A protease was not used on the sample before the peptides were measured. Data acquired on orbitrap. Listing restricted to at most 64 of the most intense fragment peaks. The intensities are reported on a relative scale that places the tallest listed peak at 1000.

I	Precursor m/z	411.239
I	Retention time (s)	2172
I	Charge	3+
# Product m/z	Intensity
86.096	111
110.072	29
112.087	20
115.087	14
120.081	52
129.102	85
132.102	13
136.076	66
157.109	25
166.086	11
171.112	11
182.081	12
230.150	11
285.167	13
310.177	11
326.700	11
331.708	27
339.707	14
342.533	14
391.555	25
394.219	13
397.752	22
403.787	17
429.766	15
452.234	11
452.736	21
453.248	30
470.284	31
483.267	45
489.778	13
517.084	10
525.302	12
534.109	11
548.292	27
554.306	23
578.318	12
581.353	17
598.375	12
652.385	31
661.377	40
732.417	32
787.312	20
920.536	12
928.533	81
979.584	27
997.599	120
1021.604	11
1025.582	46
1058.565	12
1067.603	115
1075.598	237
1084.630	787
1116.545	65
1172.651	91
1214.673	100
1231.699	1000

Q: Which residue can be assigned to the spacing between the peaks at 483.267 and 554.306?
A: Peak-to-peak difference 71.039; matches alanine (A), residue mass 71.037.

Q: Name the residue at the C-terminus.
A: It is phenylalanine (F).

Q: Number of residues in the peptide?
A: The peptide is 11 residues long.

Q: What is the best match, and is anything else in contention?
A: RPASAALRRSF 99%

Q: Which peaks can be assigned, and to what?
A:
1231.699	p
1075.598	y10
86.096	imm(L/I)
120.081	imm(F)
483.267	b5
661.377	y5-NH3
732.417	y6-NH3
979.584	b9
548.292	y4-NH3
554.306	b6
112.087	imm(R-NH3)
339.707	y5++
489.778	y9++
394.219	b4-H2O
525.302	b10-NH3++
1058.565	y10-NH3
166.086	y1